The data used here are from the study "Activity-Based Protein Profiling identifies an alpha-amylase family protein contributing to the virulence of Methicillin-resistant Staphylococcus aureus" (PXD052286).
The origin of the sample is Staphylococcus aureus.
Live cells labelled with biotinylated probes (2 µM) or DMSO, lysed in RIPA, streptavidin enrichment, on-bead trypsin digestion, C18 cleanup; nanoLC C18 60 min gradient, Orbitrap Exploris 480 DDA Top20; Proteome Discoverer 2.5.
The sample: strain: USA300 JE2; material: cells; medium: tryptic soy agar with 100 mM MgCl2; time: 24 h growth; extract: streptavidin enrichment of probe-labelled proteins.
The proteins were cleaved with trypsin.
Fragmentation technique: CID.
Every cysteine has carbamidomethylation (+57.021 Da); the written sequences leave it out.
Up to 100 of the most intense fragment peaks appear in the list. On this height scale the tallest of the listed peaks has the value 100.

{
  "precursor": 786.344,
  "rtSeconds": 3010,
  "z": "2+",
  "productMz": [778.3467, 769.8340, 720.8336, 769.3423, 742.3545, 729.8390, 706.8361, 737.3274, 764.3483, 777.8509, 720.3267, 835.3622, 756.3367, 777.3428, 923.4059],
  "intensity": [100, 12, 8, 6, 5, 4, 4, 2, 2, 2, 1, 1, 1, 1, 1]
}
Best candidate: YVEADAWQSWGPY [60%]
Fragment matches: y(6) at 737.3274, p-H2O++ at 777.3428, p-H2O++ isotope at 777.8509, b(7) at 835.3622, y(7) at 923.4059